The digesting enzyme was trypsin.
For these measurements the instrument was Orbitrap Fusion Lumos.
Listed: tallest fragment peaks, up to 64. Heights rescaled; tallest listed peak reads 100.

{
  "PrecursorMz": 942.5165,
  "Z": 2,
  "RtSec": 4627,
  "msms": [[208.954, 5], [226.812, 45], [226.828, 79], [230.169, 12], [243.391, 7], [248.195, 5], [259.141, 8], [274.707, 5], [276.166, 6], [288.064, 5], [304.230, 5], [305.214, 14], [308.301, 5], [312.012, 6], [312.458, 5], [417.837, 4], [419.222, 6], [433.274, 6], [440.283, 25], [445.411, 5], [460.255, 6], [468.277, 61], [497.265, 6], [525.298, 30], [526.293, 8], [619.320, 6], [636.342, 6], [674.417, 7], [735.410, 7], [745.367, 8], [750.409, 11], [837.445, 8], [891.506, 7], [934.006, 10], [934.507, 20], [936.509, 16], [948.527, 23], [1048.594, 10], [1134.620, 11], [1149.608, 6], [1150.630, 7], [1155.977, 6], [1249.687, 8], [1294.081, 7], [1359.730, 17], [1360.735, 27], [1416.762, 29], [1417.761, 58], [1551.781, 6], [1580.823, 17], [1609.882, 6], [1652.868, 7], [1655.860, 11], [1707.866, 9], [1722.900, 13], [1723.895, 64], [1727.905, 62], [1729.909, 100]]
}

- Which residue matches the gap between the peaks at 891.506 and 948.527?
  Difference 57.021, in line with glycine (G) (residue mass 57.021).

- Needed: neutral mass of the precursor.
  It comes to 1883.018 Da, via (m/z − 1.00728) × 2.

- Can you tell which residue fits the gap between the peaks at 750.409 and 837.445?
  The interval measures 87.036 and matches serine (S), residue mass 87.032.

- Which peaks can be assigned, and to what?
  276.166 y2 +TR; 636.342 y5 +NFV; 735.410 y6 +V; 891.506 y8 +GV; 948.527 y9 +G; 1134.620 y11 +SV; 1359.730 y13 +PQ; 1416.762 y14 +G; 468.277 b1 +[+304.2071]-Y; 525.298 b2 +G; 750.409 b4 +PQ; 837.445 b5 +S; 936.509 b6 +V; 1149.608 b9 +GGV; 259.141 y2-NH3; 619.320 y5-NH3; 440.283 a1; 934.006 precursor-NH3^2; 460.255 int(VVNF); 305.214 cleaved tag; 934.507 precursor-NH3^2 M+1; 1360.735 y13 M+1

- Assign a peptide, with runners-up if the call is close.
  [+304.2071]-YGPQSVGGVVNFVTR
Confidence in the match: 99%

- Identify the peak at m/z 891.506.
  The identity of the m/z 891.506 peak is y8: the last 8 residues (GVVNFVTR), charge 1+.